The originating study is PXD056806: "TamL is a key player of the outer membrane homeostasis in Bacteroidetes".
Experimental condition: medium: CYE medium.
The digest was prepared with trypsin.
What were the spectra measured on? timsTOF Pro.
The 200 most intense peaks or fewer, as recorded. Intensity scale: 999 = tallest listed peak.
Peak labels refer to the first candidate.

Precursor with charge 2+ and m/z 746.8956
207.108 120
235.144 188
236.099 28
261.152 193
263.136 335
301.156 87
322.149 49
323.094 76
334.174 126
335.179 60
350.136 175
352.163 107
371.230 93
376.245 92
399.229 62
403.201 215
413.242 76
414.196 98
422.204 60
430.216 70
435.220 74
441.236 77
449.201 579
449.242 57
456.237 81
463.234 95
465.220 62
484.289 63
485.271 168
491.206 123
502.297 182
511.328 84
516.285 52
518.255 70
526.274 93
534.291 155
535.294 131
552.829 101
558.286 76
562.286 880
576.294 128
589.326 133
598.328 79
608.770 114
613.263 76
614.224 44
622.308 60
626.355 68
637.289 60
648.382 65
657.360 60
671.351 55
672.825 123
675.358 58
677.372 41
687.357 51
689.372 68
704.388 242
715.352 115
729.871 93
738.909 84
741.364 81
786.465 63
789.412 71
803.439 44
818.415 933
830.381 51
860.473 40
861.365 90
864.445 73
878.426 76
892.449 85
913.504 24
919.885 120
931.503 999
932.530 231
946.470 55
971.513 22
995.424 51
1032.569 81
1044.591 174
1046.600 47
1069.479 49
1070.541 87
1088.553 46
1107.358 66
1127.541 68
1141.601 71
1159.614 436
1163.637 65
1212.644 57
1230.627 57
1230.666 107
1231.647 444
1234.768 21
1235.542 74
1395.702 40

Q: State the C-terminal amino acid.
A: It is lysine (K).

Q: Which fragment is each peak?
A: 261.152 -> y2; 502.297 -> y4; 704.388 -> y6; 818.415 -> y7; 931.503 -> y8; 1044.591 -> y9; 1159.614 -> y10; 1230.666 -> y11; 263.136 -> b2; 334.174 -> b3; 449.201 -> b4; 562.286 -> b5; 675.358 -> b6; 789.412 -> b7; 484.289 -> y4-H2O; 485.271 -> y4-NH3; 687.357 -> y6-NH3; 1141.601 -> y10-H2O; 1212.644 -> y11-H2O; 657.360 -> b6-H2O; 235.144 -> a2; 534.291 -> a5; 350.136 -> int(YAD); 335.179 -> b3 13C

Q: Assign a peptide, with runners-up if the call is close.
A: VYADIINAMQLNK, near certain, 99%

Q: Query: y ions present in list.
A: y2, y4, y6, y7, y8, y9, y10 and y11.

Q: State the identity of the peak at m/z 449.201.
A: The ion b4 gives the peak at m/z 449.201; it corresponds to the first 4 residues (VYAD), charge 1+.

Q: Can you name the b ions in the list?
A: b2, b3, b4, b5, b6 and b7.